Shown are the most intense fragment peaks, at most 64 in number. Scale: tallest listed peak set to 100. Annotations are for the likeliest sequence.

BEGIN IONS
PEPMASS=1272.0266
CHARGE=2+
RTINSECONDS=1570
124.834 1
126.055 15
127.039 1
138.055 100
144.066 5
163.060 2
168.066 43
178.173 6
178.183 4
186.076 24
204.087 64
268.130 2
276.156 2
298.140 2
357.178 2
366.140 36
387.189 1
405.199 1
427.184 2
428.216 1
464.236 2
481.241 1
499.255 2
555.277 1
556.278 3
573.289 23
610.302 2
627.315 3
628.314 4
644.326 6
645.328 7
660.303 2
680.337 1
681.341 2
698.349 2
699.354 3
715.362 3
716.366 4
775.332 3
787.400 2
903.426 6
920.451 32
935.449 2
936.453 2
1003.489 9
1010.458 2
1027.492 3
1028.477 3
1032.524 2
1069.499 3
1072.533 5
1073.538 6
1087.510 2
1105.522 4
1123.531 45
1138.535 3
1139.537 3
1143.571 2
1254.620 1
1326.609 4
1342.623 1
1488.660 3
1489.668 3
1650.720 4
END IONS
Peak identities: none
Peptide matches: none found
Neutral mass: 2542.039 Da

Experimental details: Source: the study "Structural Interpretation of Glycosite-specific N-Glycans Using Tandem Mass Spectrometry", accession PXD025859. The study develops StrucGP, an algorithm for interpreting site-specific N-glycan structures on intact glycopeptides from tandem mass spectra. Intact glycopeptides from mouse brain, Drosophila cells and a mixture of four standard glycoproteins were analysed, using different combinations of desalting and enrichment columns and exoglycosidase digestions (sialidase, fucosidase, hexosaminidase, galactosidase) to validate the structure assignments. Sample conditions: organism: Mus musculus; material: brain; treatment: sialidase. Protein digestion was performed with trypsin. Instrument: Orbitrap Fusion Lumos, HCD.